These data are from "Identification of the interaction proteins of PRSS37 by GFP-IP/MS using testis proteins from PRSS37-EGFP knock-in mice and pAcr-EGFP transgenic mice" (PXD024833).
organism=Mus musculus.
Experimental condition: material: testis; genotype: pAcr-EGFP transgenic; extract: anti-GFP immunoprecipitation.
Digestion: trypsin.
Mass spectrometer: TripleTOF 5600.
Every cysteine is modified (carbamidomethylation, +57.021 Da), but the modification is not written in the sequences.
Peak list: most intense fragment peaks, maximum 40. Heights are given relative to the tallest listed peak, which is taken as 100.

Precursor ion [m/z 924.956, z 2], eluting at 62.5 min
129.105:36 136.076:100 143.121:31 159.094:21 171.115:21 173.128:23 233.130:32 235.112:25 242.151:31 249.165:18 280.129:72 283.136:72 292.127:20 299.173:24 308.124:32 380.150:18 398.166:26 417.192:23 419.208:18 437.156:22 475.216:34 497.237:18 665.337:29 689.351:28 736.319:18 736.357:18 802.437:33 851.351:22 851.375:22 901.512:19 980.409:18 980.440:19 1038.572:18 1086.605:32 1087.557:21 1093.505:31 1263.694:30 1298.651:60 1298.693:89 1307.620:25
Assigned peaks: y6 736.36; y7 851.38; y8 980.41; y9 1093.51; y11 1307.62; b2 171.12; a2 143.12
First choice: VAELETLLEDTQATCR [fairly high]
Elemental formula: C76H129N21O30S
Calculated monoisotopic mass: 1847.8935 Da
Protein match: Centrosomal protein of 85 kDa (Cep85, Q8BMK0)
Location: 512-527
Observed mass: 1847.897 Da
Stretches of unproven order: V1-A2, E3-E5, T6-L7, T11-R16